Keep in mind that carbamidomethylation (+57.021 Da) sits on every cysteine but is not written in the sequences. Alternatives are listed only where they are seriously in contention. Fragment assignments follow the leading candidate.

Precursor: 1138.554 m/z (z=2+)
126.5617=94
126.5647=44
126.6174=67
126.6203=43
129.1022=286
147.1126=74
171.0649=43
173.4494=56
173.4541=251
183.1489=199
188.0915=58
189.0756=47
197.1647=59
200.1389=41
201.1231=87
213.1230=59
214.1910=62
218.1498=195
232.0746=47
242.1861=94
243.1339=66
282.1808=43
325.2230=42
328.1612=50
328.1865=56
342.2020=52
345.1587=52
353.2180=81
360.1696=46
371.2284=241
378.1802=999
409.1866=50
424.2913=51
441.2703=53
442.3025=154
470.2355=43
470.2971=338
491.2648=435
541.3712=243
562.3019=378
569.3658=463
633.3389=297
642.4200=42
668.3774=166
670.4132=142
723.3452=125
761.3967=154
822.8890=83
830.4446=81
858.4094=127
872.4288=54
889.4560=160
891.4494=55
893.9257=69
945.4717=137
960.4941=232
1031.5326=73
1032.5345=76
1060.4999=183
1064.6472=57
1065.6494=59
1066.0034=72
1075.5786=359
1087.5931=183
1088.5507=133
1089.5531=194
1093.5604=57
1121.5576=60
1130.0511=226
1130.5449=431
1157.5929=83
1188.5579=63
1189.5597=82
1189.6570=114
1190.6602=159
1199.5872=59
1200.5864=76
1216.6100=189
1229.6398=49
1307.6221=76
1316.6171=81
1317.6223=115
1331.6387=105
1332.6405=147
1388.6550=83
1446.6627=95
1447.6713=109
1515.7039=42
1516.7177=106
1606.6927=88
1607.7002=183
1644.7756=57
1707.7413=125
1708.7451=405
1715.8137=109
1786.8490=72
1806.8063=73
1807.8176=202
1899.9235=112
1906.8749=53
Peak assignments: 147.1126 -> y1, 218.1498 -> y2, 378.1802 -> y3, 491.2648 -> y4, 562.3019 -> y5, 633.3389 -> y6, 761.3967 -> y7, 889.4560 -> y8, 960.4941 -> y9, 1031.5326 -> y10, 1088.5507 -> y11, 1216.6100 -> y12, 1331.6387 -> y13, 1446.6627 -> y14, 1606.6927 -> y15, 1707.7413 -> y16, 1806.8063 -> y17, 242.1861 -> b2, 371.2284 -> b3, 470.2971 -> b4, 569.3658 -> b5, 670.4132 -> b6, 830.4446 -> b7, 945.4717 -> b8, 1060.4999 -> b9, 1188.5579 -> b10, 1316.6171 -> b12, 1515.7039 -> b14, 129.1022 -> y1-H2O, 200.1389 -> y2-H2O, 201.1231 -> y2-NH3, 360.1696 -> y3-H2O, 872.4288 -> y8-NH3, 1199.5872 -> y12-NH3, 353.2180 -> b3-H2O, 214.1910 -> a2, 442.3025 -> a4, 541.3712 -> a5, 642.4200 -> a6, 232.0746 -> internal CA, 243.1339 -> internal IE, 328.1612 -> internal AQQ, 328.1865 -> internal EVV, 342.2020 -> internal IEV, 345.1587 -> internal AIC, 441.2703 -> internal IEVV, 1032.5345 -> y10 M+1, 1189.5597 -> b10 M+1, 1200.5864 -> y12-NH3 M+1, 1317.6223 -> b12 M+1, 1332.6405 -> y13 M+1, 1447.6713 -> y14 M+1
Candidates:
* KIEVVTCDDQGAAQQAAICAK (99%)
Modified residues: only the fixed ones
Chemical formula: C93H158N28O34S2
Calculated mass: 2275.0937 Da
Share of listed intensity explained: 59%
Bond coverage: 19 of 20
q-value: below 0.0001
Protein: Amino acid ABC transporter, amino acid-binding protein LivJ/LivK-like (SMUL_0463, A0AA86AJS0)
Protein's organism: Sulfurospirillum multivorans
Neutral mass: 2275.093 Da

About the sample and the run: Species in the dataset: Sulfurospirillum multivorans and Sulfurospirillum cavolei NBRC 109482. enzyme=trypsin. Fragmentation by HCD; spectra measured on Orbitrap Fusion.